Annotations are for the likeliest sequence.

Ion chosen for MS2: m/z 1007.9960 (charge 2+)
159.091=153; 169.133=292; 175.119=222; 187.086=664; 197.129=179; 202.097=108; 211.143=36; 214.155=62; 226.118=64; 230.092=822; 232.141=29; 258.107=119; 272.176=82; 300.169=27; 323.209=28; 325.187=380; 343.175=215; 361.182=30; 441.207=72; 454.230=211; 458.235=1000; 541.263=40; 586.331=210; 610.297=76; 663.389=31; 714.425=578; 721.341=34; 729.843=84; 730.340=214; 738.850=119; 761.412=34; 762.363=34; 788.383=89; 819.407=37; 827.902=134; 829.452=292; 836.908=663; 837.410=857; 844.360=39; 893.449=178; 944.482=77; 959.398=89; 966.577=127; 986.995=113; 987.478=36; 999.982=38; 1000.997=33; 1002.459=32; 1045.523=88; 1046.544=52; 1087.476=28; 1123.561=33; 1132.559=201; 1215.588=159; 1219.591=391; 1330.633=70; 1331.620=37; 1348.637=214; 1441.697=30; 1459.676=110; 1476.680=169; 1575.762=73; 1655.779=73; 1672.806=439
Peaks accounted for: y1 at 175.119, y3 at 361.182, y4 at 458.235, y5 at 586.331, y6 at 714.425, y7 at 829.452, y8 at 944.482, y9 at 1045.523, y10 at 1132.559, y11 at 1219.591, y11++ at 610.297, y12 at 1348.637, y13 at 1476.680, y13++ at 738.850, y14 at 1575.762, y14++ at 788.383, y15 at 1672.806, y15++ at 836.908, y16++ at 893.449, b1 at 230.092, b2 at 343.175, b14++ at 827.902, y4-NH3 at 441.207, y12-H2O at 1330.633, y12-NH3 at 1331.620, y13-NH3 at 1459.676, y13-H2O++ at 729.843, y13-NH3++ at 730.340, y15-NH3 at 1655.779, a1 at 202.097, internal-PV-CO at 169.133, internal-PV at 197.129, internal-LP at 211.143, internal-QE at 258.107, internal-PVQ at 325.187, internal-PVQE at 454.230, internal-PVQES at 541.263, imm W at 159.091, y15++ isotope at 837.410
Best candidate: (+43.01)-WLPVQESSTDDKKPGER
Estimated probability: 0.99
Modified residues: carbamylation on the N-terminus | Molecular formula: C86H135N25O31 | Cleavages seen: 15 of 16 | Protein match: Signal peptidase complex subunit 1 (SPCS1, Q9Y6A9) | Residues: 144-160 | Organism: Homo sapiens | Precursor neutral mass: 2013.977 Da

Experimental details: The sample analysed here came from Homo sapiens. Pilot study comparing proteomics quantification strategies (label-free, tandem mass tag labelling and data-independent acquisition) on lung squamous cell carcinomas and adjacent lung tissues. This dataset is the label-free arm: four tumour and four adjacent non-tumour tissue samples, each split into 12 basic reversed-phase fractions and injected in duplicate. Digested with trypsin. The fragments were produced by HCD.